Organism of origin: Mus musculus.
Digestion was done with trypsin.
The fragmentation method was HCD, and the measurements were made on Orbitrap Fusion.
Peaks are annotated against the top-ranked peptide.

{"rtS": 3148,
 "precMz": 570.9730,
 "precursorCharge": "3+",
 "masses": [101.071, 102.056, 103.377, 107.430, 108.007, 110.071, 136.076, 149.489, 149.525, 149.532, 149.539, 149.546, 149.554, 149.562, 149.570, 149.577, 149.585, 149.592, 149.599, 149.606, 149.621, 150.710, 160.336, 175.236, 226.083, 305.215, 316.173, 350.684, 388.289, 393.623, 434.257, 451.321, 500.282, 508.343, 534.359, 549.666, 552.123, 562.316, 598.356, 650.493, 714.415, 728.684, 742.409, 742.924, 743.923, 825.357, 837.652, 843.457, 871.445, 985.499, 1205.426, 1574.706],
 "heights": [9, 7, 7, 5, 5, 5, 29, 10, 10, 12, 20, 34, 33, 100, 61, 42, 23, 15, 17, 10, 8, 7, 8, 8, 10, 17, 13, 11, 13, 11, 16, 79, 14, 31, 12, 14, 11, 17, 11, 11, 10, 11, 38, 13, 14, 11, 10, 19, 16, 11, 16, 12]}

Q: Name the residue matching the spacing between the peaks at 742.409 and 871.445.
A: The spacing comes out at 129.036. That corresponds to glutamate (E), residue mass 129.043.

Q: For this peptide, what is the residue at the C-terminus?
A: Lysine, symbol K.

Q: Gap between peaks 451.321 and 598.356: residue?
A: The peaks are 147.035 apart, matching methionine (M) with oxidation with residue mass 147.035.

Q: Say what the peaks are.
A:
| m/z | ion |
|---|---|
| 451.321 | y1 |
| 742.409 | b6 |
| 843.457 | a7 |
| 305.215 | cleaved tag |
| 871.445 | b7 |
| 500.282 | b4 |
| 534.359 | y2-CH4SO |
| 985.499 | b8 |
| 598.356 | y2 |
| 714.415 | a6 |
| 101.071 | Q immonium |
| 102.056 | E immonium |

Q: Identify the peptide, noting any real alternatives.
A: TRLELEENQM(ox)K(tmtpro)
Conf.: 0.99
Other possibilities: none

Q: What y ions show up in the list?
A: y1 and y2.

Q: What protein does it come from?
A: ATP-binding cassette sub-family F member 2 (Abcf2, Q99LE6), residues 321 to 331.

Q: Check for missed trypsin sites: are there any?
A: Yes: after R2 (1 in all).

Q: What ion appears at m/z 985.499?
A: m/z 985.499 is b8: the first 8 residues (TRLELEEN), charge 1+.